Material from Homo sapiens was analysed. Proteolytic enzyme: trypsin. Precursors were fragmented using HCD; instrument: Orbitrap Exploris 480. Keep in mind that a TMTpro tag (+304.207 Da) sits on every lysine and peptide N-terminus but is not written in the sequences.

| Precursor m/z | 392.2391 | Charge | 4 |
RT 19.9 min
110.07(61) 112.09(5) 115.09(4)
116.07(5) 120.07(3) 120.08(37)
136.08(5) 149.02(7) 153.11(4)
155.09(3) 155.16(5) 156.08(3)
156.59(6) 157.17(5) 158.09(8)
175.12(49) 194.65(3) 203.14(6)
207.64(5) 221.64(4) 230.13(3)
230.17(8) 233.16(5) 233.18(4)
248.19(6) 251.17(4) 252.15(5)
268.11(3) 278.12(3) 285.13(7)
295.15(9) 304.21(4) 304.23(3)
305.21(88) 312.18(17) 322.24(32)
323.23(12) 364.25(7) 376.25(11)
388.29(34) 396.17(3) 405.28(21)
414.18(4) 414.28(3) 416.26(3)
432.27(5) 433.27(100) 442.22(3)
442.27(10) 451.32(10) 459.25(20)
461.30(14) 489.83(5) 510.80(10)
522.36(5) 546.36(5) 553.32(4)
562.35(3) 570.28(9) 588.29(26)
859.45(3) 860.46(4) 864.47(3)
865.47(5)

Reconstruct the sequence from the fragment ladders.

The precursor at m/z 392.2391 with charge 4+ has a neutral mass of 1564.927 Da.

y series read C-terminus first; origin at water plus a proton (19.018):
y1 175.12: +156.10 = R
y2 312.18: +137.06 = H
y3 459.25: +147.07 = F
y4 588.29: +129.04 = E
The whole peptide (MH+) lies 977.64 above the last y ion, matching a gap of unknown composition

b ions, from the N-terminus, starting at a proton (1.007):
b1 433.27: +432.26 = Q with the terminal +304.21
b2 546.36: +113.09 = L/I

The complement of y 588.29 lies 432.29 from b 546.36: K(+304.21)

For the matched peptide, QIKEFHR, the calculated mass is 1564.933 Da. The steps do not tell L from I, so the letters chosen there are not shown by the ladders.

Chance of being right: 99%
What each peak is:
mz,ion
110.07,imm(H)
112.09,imm(R-NH3)
120.08,imm(F)
156.59,y2^2+
158.09,y1-NH3
175.12,y1
230.13,y3^2+
285.13,int(FH)
295.15,y2-NH3
305.21,whole tag
312.18,y2
396.17,int(EFH-H2O)
405.28,a1
414.18,int(EFH)
433.27,b1
442.22,y3-NH3
459.25,y3
489.83,b3^2+
510.80,y5^2+
546.36,b2
562.35,int(KE)
570.28,y4-H2O
588.29,y4